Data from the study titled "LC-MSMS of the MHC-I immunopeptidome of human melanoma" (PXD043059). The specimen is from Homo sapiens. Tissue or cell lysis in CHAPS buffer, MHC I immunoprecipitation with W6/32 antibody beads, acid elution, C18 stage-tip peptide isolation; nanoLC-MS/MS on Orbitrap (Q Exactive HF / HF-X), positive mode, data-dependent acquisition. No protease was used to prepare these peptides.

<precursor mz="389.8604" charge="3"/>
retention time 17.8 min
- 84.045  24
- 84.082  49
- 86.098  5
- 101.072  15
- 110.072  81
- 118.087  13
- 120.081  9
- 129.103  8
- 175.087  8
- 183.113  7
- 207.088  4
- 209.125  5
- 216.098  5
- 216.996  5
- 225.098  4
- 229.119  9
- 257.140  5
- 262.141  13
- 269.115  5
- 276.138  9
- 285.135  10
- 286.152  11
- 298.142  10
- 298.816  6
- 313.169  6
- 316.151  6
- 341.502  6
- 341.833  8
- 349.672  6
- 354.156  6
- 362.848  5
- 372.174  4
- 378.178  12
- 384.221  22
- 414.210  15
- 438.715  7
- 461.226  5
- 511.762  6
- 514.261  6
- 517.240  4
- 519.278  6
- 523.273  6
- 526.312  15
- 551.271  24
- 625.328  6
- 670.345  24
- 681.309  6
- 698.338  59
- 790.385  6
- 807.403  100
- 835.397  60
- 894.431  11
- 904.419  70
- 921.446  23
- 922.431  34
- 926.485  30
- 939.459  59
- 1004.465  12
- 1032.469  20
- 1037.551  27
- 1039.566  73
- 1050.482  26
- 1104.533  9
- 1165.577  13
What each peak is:
m/z 84.045: imm(E-H2O)
m/z 101.072: imm(Q)
m/z 110.072: imm(H)
m/z 118.087: y1
m/z 120.081: imm(F)
m/z 229.119: y2-NH3
m/z 276.138: b4 2+
m/z 286.152: b2
m/z 316.151: y3-NH3
m/z 349.672: b5 2+
m/z 414.210: b3
m/z 517.240: b8-NH3 2+
m/z 523.273: a4
m/z 551.271: b4
m/z 670.345: a5
m/z 681.309: b5-NH3
m/z 698.338: b5
m/z 807.403: a6
m/z 835.397: b6
m/z 894.431: a7
m/z 904.419: b7-H2O
m/z 922.431: b7
m/z 1032.469: b8-H2O
m/z 1050.482: b8
Proposed sequence: REQHFHSQV (99%)
Mods: none | Formula: C50H74N18O15 | Precursor error: +1.1 ppm | Backbone bonds with an ion: 7 of 8 | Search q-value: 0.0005 | Neutral mass: 1166.559 Da | Stretches of unproven order: R1-E2